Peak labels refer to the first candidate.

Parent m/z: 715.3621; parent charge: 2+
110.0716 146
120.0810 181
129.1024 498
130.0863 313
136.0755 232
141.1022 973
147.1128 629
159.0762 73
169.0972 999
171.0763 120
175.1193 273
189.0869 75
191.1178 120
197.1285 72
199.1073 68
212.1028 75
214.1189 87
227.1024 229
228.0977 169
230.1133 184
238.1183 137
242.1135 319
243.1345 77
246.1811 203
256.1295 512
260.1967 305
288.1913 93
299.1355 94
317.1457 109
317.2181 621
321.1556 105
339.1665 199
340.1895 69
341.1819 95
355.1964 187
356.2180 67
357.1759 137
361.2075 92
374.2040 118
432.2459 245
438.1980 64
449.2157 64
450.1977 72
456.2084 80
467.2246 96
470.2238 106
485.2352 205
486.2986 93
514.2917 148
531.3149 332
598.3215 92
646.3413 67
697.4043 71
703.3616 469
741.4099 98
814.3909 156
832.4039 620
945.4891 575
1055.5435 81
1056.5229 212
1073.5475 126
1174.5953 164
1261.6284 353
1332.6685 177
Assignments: 129.1024: y1-H2O, 130.0863: y1-NH3, 141.1022: a2, 147.1128: y1, 159.0762: int(AS), 169.0972: b2, 171.0763: int(ST-H2O), 189.0869: int(ST), 212.1028: int(TQ-H2O), 230.1133: int(TQ), 238.1183: b3-H2O, 243.1345: int(IE), 256.1295: b3, 260.1967: y2, 299.1355: int(STQ-H2O), 317.1457: int(STQ), 317.2181: y3, 339.1665: b4-H2O, 357.1759: b4, 432.2459: y4, 467.2246: b5-H2O, 485.2352: b5, 514.2917: y5-NH3, 531.3149: y5, 598.3215: b6, 646.3413: y6, 703.3616: y7, 814.3909: y8-H2O, 832.4039: y8, 945.4891: y9, 1055.5435: y10-H2O, 1056.5229: y10-NH3, 1073.5475: y10, 1174.5953: y11, 1261.6284: y12, 1332.6685: y13
Possible identities:
1. PASTQIEGDVDGLK (99%)
PTMs: none
Formula: C60H100N16O24
Calculated monoisotopic mass: 1428.7096 Da
Precursor error: +0.0 ppm
Precursor neutral mass: 1428.710 Da
Order taken from the database: none

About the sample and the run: Species in the dataset: Spodoptera frugiperda and Trichoplusia ni. Experimental condition: strain: Sf21; material: cells; extract: tryptic peptides, high pH reversed-phase prefractionated; method: MaxQuant Andromeda peak list, HCD FTMS. Proteins were digested with trypsin. Processing: isotope clusters collapsed and converted to charge 1; other peaks left as measured.